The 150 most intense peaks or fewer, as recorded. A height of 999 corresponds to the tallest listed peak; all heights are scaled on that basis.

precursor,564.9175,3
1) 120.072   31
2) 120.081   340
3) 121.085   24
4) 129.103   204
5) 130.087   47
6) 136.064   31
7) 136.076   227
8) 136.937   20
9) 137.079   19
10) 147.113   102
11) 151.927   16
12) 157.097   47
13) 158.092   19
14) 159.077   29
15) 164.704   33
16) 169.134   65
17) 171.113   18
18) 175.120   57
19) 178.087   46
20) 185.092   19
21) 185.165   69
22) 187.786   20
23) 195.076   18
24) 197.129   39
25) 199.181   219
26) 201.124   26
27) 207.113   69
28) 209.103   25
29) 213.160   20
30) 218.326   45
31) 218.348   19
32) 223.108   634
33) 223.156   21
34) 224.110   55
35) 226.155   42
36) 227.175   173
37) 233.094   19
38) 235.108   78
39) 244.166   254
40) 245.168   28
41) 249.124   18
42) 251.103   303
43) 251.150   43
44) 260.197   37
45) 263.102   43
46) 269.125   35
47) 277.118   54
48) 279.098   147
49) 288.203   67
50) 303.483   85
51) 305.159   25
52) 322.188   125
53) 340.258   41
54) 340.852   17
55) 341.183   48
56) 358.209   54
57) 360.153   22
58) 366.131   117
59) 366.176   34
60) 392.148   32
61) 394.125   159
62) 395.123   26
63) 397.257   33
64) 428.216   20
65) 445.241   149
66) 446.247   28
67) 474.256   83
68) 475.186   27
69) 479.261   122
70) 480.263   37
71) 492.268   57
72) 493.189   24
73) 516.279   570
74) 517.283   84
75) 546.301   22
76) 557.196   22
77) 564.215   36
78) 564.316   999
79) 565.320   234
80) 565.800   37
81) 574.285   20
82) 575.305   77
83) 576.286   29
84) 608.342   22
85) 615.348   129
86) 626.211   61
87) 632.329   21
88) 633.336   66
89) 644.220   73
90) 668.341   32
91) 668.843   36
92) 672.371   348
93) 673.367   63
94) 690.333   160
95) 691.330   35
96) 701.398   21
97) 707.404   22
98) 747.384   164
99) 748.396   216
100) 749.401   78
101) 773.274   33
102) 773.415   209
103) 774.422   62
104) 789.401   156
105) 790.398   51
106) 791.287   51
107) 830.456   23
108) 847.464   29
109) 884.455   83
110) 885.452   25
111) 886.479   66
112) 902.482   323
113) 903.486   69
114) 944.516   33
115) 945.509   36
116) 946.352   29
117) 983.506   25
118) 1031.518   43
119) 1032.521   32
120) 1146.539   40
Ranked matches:
1) SYDYDFETGVASNPK	almost certain
Mods: none; Molecular formula: C75H105N17O28; Intensity explained: 49%; Bonds covered: 12 of 14; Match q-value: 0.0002; Measured neutral mass: 1691.731 Da; Residues whose order the peaks leave open: S1-Y2, Y4-D5
Fragment ions:
120.081 immonium F
121.085 immonium F M+1
129.103 y1-H2O+
130.087 y1-NH3+
136.076 immonium Y
137.079 immonium Y M+1
147.113 y1+
157.097 internal GV
159.077 internal TG
171.113 internal VA
223.108 a2+
224.110 a2+ M+1
226.155 y2-H2O+
233.094 b2-H2O+
235.108 internal DF-CO
244.166 y2+
245.168 y2+ M+1
249.124 internal FE-CO
251.103 b2+
263.102 internal DF
277.118 internal FE
279.098 internal YD
341.183 y3-NH3+
358.209 y3+
366.131 b3+
392.148 internal DFE
394.125 internal DYD
428.216 y4-NH3+
445.241 y4+
446.247 y4+ M+1
516.279 y5+
517.283 y5+ M+1
615.348 y6+
626.211 b5-H2O+
644.220 b5+
672.371 y7+
773.274 b6-H2O+
773.415 y8+
774.422 y8+ M+1
791.287 b6+
884.455 y9-H2O+
885.452 y9-H2O+ M+1
1031.518 y10-H2O+
1032.521 y10-H2O+ M+1
1146.539 y11-H2O+

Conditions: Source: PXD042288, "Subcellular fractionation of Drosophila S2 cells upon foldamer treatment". Taxonomy: Drosophila melanogaster. Experimental condition: material: cultured cells; medium: Schneider's Drosophila medium; time: 48 h. Protease: trypsin. Acquisition: HCD on Q Exactive HF.